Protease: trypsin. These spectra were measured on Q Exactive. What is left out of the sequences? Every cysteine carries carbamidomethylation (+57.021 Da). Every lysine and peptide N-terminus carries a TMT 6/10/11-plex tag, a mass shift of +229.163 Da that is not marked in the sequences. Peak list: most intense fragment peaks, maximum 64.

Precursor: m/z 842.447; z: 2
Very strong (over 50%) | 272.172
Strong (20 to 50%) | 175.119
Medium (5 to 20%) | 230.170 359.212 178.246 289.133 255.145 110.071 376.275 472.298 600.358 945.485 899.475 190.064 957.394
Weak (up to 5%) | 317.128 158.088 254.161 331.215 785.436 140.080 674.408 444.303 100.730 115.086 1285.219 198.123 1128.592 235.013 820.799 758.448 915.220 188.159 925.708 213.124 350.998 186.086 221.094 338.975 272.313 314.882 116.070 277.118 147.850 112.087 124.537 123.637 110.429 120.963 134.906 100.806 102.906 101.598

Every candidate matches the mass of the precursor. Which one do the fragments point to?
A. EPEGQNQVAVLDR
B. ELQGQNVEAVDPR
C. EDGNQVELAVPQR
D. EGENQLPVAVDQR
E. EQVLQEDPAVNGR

B, which is ELQGQNVEAVDPR. Matched b and y fragment ions: 2 for A, 7 for B, 2 for C, 2 for D and 2 for E.

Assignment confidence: confident
Ion assignments:
112.087 imm R-NH3
175.119 y1+
186.086 internal QG
230.170 whole tag
254.161 y2-H2O+
255.145 y2-NH3+
272.172 y2+
331.215 a1+
359.212 b1+
444.303 a2+
472.298 b2+
600.358 b3+
785.436 b5+
899.475 b6+